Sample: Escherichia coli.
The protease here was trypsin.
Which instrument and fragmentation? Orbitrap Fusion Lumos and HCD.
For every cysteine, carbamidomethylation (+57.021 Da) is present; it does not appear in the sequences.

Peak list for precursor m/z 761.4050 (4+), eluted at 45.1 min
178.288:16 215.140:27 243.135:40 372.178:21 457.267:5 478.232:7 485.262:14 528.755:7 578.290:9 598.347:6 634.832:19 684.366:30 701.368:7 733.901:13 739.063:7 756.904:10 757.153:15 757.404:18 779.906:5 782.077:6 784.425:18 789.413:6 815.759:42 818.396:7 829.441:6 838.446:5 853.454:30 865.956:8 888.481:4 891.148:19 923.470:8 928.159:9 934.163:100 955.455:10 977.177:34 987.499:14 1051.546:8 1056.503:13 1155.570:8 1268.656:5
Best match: IEELITELKQDYTVVIVTHNMQQAAR
Confidence in the match: firm, 99%
Not ruled out: none
Modified residues: none; Theoretical neutral mass: 3041.5856 Da; Share of listed intensity explained: 94%; Precursor neutral mass: 3041.591 Da
Fragment assignments: {"y7": 818.396, "y8": 955.455, "y8 2+": 478.232, "y9": 1056.503, "y9 2+": 528.755, "y10": 1155.570, "y10 2+": 578.290, "y11": 1268.656, "y11 2+": 634.832, "y12 2+": 684.366, "y13 2+": 733.901, "y14 2+": 784.425, "y15 2+": 865.956, "y16 2+": 923.470, "y17 2+": 987.499, "y18 2+": 1051.546, "y18 3+": 701.368, "y19 3+": 739.063, "y20 3+": 782.077, "y21 3+": 815.759, "y22 3+": 853.454, "y23 3+": 891.148, "y24 3+": 934.163, "y25 3+": 977.177, "b2": 243.135, "b3": 372.178, "b4": 485.262, "b5": 598.347, "b14 2+": 838.446, "b13-H2O 2+": 779.906, "b14-H2O 2+": 829.441, "a2": 215.140, "a4": 457.267, "precursor-H2O 4+": 756.904, "precursor-NH3 4+": 757.153, "precursor-NH3 4+ 13C": 757.404}